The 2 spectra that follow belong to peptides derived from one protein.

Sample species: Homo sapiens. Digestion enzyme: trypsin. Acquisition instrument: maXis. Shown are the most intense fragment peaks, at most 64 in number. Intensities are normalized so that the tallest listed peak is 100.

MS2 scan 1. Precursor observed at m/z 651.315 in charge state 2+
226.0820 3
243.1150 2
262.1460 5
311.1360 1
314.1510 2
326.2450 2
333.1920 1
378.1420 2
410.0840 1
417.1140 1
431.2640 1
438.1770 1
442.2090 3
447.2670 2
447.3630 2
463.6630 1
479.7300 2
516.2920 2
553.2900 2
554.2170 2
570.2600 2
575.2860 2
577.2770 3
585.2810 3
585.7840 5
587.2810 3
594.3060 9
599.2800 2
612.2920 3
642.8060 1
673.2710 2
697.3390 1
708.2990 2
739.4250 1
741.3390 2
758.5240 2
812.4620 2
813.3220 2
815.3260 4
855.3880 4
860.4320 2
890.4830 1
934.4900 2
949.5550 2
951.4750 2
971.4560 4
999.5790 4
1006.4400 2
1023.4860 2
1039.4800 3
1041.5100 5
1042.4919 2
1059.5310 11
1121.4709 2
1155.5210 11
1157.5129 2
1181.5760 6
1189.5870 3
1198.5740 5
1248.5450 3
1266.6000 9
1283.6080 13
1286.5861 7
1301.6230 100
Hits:
1) NQAQEHFGKDK, 0.99
Ion assignments:
mz,ion
262.1460,y2
447.2670,y4
860.4320,y7
1059.5310,y9
594.3060,y10²⁺
243.1150,b2
314.1510,b3
442.2090,b4
708.2990,b6
855.3880,b7
1155.5210,b10
971.4560,y8-NH3
1041.5100,y9-H2O
1042.4919,y9-NH3
585.2810,y10-H2O²⁺
585.7840,y10-NH3²⁺
226.0820,b2-NH3
554.2170,b5-NH3
1023.4860,b9-NH3
642.8060,p-NH3²⁺

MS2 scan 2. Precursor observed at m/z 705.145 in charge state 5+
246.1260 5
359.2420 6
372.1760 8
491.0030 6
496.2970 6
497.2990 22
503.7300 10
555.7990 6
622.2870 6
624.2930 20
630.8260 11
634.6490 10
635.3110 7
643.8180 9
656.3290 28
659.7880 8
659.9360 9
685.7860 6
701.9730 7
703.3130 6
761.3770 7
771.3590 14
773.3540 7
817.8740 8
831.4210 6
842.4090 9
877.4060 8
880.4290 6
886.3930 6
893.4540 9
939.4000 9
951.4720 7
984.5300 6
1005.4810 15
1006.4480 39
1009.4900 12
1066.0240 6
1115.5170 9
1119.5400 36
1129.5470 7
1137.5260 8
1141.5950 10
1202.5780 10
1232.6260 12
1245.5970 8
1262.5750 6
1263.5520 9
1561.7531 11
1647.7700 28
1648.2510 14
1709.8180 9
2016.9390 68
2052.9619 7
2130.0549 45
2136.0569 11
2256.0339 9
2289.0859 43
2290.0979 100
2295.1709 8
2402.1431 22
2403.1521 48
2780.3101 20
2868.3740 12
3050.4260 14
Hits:
1) NLNEKDYELLC(cam)LDGTRKPVEEYAN(deam)C(cam)HLAR, 0.99
Ion assignments:
mz,ion
359.2420,y3
496.2970,y4
656.3290,y5
771.3590,y6
842.4090,y7
1263.5520,y10
951.4720,y16²⁺
634.6490,y16³⁺
2016.9390,y17
2130.0549,y18
2290.0979,y19
2403.1521,y20
1647.7700,y27²⁺
877.4060,b7
1006.4480,b8
503.7300,b8²⁺
1119.5400,b9
1232.6260,b10

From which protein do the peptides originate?
Serotransferrin (TF, P02787).

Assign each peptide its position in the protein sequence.
NQAQEHFGKDK (287-297), NLNEKDYELLCLDGTRKPVEEYANCHLAR (572-600).

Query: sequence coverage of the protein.
covered=40; length=698 residues; coverage=6%